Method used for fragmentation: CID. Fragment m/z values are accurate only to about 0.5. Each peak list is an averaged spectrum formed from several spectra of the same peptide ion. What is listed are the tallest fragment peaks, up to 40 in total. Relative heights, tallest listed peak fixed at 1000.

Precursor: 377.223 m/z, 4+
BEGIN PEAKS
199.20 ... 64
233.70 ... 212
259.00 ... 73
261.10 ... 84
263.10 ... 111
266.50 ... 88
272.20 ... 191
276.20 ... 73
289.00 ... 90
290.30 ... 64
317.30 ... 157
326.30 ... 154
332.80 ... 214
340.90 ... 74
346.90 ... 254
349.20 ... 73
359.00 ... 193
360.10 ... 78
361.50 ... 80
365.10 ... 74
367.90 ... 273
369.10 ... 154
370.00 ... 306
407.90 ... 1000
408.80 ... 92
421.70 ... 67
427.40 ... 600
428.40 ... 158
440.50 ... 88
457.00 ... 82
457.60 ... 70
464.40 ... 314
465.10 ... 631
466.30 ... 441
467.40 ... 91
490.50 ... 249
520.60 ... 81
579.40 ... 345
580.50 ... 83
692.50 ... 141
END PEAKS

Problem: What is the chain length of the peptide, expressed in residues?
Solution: The peptide is 13 residues long.

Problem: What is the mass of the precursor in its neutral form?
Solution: M = (m/z − 1.00728) × 4 = 1504.863 Da.

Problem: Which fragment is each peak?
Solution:
y4(2+): 233.70
y6(2+) +GQ: 326.30
y7(2+) +Y: 407.90
y8(2+) +I: 464.40
y11(3+) +RPV: 427.40
y12(3+) +L: 465.10
b5: 579.40
b5(2+): 290.30
b6 +I: 692.50
b6(2+): 346.90
b8(2+) +YG: 457.00
a2: 199.20
b5 13C: 580.50

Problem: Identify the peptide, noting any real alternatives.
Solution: ILRPVIYGQPGHR, 0.99